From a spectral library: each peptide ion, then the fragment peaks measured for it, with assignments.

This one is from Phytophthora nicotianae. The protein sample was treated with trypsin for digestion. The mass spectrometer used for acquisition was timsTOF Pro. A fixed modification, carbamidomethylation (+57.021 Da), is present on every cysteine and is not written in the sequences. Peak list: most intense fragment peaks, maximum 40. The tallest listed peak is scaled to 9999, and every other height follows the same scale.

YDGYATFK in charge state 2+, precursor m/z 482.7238
Mz 279.100 Int 388 = b2
Mz 382.184 Int 560
Mz 391.226 Int 287
Mz 395.233 Int 399 = y3
Mz 461.239 Int 244
Mz 466.268 Int 1208 = y4
Mz 468.242 Int 293
Mz 490.196 Int 306
Mz 519.244 Int 215
Mz 554.252 Int 244
Mz 591.256 Int 210
Mz 629.333 Int 832 = y5
Mz 637.264 Int 323
Mz 642.369 Int 307
Mz 666.323 Int 313
Mz 668.339 Int 371 = y6-18
Mz 681.354 Int 261
Mz 686.355 Int 7299 = y6
Mz 688.378 Int 593
Mz 696.332 Int 217
Mz 705.365 Int 323
Mz 717.412 Int 297
Mz 719.388 Int 470
Mz 724.324 Int 227
Mz 737.371 Int 878
Mz 751.368 Int 249
Mz 752.329 Int 624
Mz 763.366 Int 1149
Mz 765.393 Int 1192
Mz 783.371 Int 1866 = y7-18
Mz 801.381 Int 9999 = y7
Mz 803.391 Int 268
Mz 806.440 Int 224
Mz 850.458 Int 1000
Mz 877.503 Int 212
Mz 923.420 Int 456
Mz 943.362 Int 268
Mz 965.441 Int 567
Mz 1015.408 Int 227
Mz 1039.480 Int 549
Posterior probability: 0.99

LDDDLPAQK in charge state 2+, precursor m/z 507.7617
Mz 248.153 Int 341
Mz 274.163 Int 353
Mz 344.151 Int 1026 = b3
Mz 346.091 Int 607 = internal-DDD
Mz 382.256 Int 279
Mz 413.171 Int 414
Mz 426.236 Int 293 = y4-17
Mz 441.172 Int 471
Mz 443.265 Int 4226 = y4
Mz 459.174 Int 1351 = b4
Mz 500.776 Int 369
Mz 532.280 Int 524
Mz 538.259 Int 453
Mz 539.281 Int 760
Mz 544.259 Int 1025 = a5
Mz 556.215 Int 347
Mz 556.346 Int 2413 = y5
Mz 572.258 Int 291 = b5
Mz 626.296 Int 1142
Mz 629.321 Int 426
Mz 640.276 Int 293
Mz 671.373 Int 1687 = y6
Mz 688.304 Int 311
Mz 755.350 Int 508
Mz 769.366 Int 631 = y7-17
Mz 770.305 Int 370
Mz 774.408 Int 305
Mz 785.321 Int 362
Mz 786.399 Int 8300 = y7
Mz 787.334 Int 8100
Mz 799.383 Int 370
Mz 800.385 Int 1116
Mz 868.418 Int 389 = b8
Mz 871.432 Int 494
Mz 883.424 Int 1087 = y8-18
Mz 900.426 Int 2256
Mz 901.429 Int 9999 = y8
Mz 903.498 Int 522
Mz 1014.514 Int 1155 = p
Mz 1800.110 Int 385
Posterior probability: 0.99

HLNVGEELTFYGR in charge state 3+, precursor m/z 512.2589
Mz 365.196 Int 376 = b3
Mz 385.215 Int 364
Mz 395.206 Int 505 = y3
Mz 403.216 Int 690
Mz 438.217 Int 372 = b8-17^2
Mz 453.267 Int 296
Mz 491.229 Int 325
Mz 491.702 Int 1820
Mz 503.756 Int 418
Mz 504.242 Int 618
Mz 504.700 Int 849
Mz 506.271 Int 366
Mz 521.285 Int 817 = b5
Mz 542.277 Int 4008 = y4
Mz 548.286 Int 373
Mz 592.401 Int 316
Mz 614.372 Int 402
Mz 620.394 Int 2351
Mz 622.334 Int 524 = a6
Mz 632.332 Int 1019
Mz 633.327 Int 399
Mz 643.325 Int 9999 = y5
Mz 650.326 Int 3110 = b6
Mz 738.405 Int 365 = y6-18
Mz 740.386 Int 298
Mz 751.372 Int 533
Mz 756.409 Int 2263 = y6
Mz 776.462 Int 335
Mz 779.371 Int 6362 = b7
Mz 794.413 Int 519
Mz 809.439 Int 322
Mz 820.472 Int 462
Mz 846.452 Int 338
Mz 867.419 Int 319
Mz 874.440 Int 721 = b8-18
Mz 885.445 Int 438 = y7
Mz 892.463 Int 800 = b8
Mz 927.514 Int 355
Mz 993.496 Int 629 = b9
Mz 1292.301 Int 368
Posterior probability: 0.99

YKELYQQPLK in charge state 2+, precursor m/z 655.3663
Mz 357.253 Int 242 = y3
Mz 421.209 Int 318 = b3
Mz 467.292 Int 107
Mz 485.311 Int 162 = y4
Mz 506.304 Int 185
Mz 534.302 Int 420 = b4
Mz 565.319 Int 272 = y9-17^2
Mz 574.330 Int 141
Mz 585.340 Int 111
Mz 613.362 Int 245 = y5
Mz 698.366 Int 104
Mz 759.420 Int 134 = y6-17
Mz 776.435 Int 1103 = y6
Mz 825.423 Int 114 = b6
Mz 889.518 Int 1115 = y7
Mz 936.448 Int 116 = b7-17
Mz 953.474 Int 495 = b7
Mz 1000.551 Int 124 = y8-18
Mz 1018.562 Int 2135 = y8
Mz 1084.594 Int 213
Mz 1146.610 Int 1470 = b9-17
Mz 1163.604 Int 106 = b9
Mz 1273.612 Int 267
Mz 1291.678 Int 443
Mz 1294.633 Int 214
Mz 1309.723 Int 9999 = p
Mz 1315.982 Int 191
Posterior probability: 0.99

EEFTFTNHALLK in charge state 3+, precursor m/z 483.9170
Mz 342.146 Int 355
Mz 444.325 Int 498 = y4
Mz 461.207 Int 375
Mz 471.193 Int 882
Mz 489.198 Int 1440 = b4-18
Mz 491.277 Int 381
Mz 523.801 Int 629
Mz 537.285 Int 1077
Mz 572.261 Int 663
Mz 581.386 Int 1073 = y5
Mz 601.299 Int 562
Mz 634.331 Int 436
Mz 650.378 Int 1128
Mz 651.849 Int 565 = y11-18^2
Mz 678.427 Int 493
Mz 684.349 Int 604
Mz 695.423 Int 2478 = y6
Mz 706.371 Int 418
Mz 748.343 Int 418
Mz 762.471 Int 513
Mz 778.460 Int 724 = y7-18
Mz 779.445 Int 411 = y7-17
Mz 785.397 Int 792
Mz 795.371 Int 1130
Mz 796.469 Int 6401 = y7
Mz 807.431 Int 461
Mz 819.388 Int 564
Mz 898.479 Int 606
Mz 903.398 Int 387
Mz 912.306 Int 488
Mz 926.508 Int 550 = y8-17
Mz 932.462 Int 429
Mz 943.544 Int 9999 = y8
Mz 1026.582 Int 1069 = y9-18
Mz 1044.583 Int 4692 = y9
Mz 1046.579 Int 926
Mz 1054.564 Int 881
Mz 1173.555 Int 1254
Mz 1191.655 Int 5019 = y10
Mz 1333.976 Int 856
Posterior probability: 0.99

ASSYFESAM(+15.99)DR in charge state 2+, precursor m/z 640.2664
Mz 348.120 Int 241
Mz 363.167 Int 352
Mz 381.179 Int 900 = a4
Mz 391.161 Int 514 = b4-18
Mz 398.171 Int 334 = internal-SYF
Mz 409.171 Int 323 = b4
Mz 437.184 Int 365 = y3
Mz 457.216 Int 237
Mz 485.202 Int 267 = internal-SSYF
Mz 508.221 Int 1016 = y4
Mz 511.211 Int 263
Mz 520.217 Int 272
Mz 528.249 Int 837 = a5
Mz 531.252 Int 681 = y5-64
Mz 556.241 Int 568 = b5
Mz 561.251 Int 286
Mz 595.253 Int 4204 = y5
Mz 631.763 Int 540 = p-17^2
Mz 660.297 Int 1092 = y6-64
Mz 667.270 Int 398 = b6-18
Mz 706.280 Int 756 = y6-18
Mz 724.294 Int 6865 = y6
Mz 726.301 Int 258
Mz 780.343 Int 283
Mz 807.364 Int 2237 = y7-64
Mz 853.356 Int 338 = y7-18
Mz 871.364 Int 9999 = y7
Mz 970.437 Int 279
Mz 1034.426 Int 2339 = y8
Mz 1036.433 Int 253
Mz 1067.486 Int 732
Mz 1075.462 Int 312
Mz 1103.468 Int 1511
Mz 1104.446 Int 337 = y9-17
Mz 1121.471 Int 902 = y9
Mz 1122.496 Int 864
Mz 1209.504 Int 605
Mz 1235.605 Int 258
Mz 1243.580 Int 379
Mz 1280.565 Int 3137
Posterior probability: 0.99